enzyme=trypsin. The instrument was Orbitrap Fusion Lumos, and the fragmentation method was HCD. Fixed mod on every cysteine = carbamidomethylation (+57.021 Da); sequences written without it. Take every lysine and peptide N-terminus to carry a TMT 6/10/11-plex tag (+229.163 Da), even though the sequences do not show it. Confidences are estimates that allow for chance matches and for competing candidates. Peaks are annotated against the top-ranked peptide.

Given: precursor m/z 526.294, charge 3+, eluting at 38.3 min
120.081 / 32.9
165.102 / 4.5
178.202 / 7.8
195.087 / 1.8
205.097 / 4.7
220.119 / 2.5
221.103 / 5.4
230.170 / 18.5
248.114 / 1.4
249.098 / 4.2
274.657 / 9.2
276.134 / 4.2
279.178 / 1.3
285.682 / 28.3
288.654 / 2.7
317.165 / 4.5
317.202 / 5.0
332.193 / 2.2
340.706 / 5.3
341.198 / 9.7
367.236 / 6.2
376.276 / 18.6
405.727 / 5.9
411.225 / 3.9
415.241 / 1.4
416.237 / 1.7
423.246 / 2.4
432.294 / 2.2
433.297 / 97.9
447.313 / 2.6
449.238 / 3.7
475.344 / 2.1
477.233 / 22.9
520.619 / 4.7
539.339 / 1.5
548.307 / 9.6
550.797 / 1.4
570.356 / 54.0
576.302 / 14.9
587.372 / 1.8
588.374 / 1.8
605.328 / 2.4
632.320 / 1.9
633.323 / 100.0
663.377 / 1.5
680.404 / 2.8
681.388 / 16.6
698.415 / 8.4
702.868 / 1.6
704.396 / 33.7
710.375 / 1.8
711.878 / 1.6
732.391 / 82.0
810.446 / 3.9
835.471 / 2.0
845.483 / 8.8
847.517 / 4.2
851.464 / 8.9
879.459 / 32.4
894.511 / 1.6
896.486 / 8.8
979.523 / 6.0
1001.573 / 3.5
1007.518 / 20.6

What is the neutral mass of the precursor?
1575.860 Da, the result of (m/z minus 1.00728) times 3.

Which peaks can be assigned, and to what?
{"y1": 376.28, "y2": 433.30, "y3": 570.36, "y3 2+": 285.68, "y4": 698.42, "y5": 845.48, "y5 2+": 423.25, "y7": 1001.57, "b1": 317.20, "b2": 477.23, "b3": 576.30, "b4": 633.32, "b5": 732.39, "b6": 879.46, "b7": 1007.52, "y4-H2O": 680.40, "y4-NH3": 681.39, "y4-NH3 2+": 341.20, "a2": 449.24, "a3": 548.31, "a4": 605.33, "a5": 704.40, "a6": 851.46, "a7": 979.52, "prec-NH3 3+": 520.62, "int(HG)": 195.09, "int(FQ)": 276.13, "imm F": 120.08, "intact tag": 230.17}

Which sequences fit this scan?
* SCVGVFQHGK: very high, 99%

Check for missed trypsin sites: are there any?
No site was missed.

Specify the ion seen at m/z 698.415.
m/z 698.415, ion y4, the last 4 residues (QHGK), charge 1+.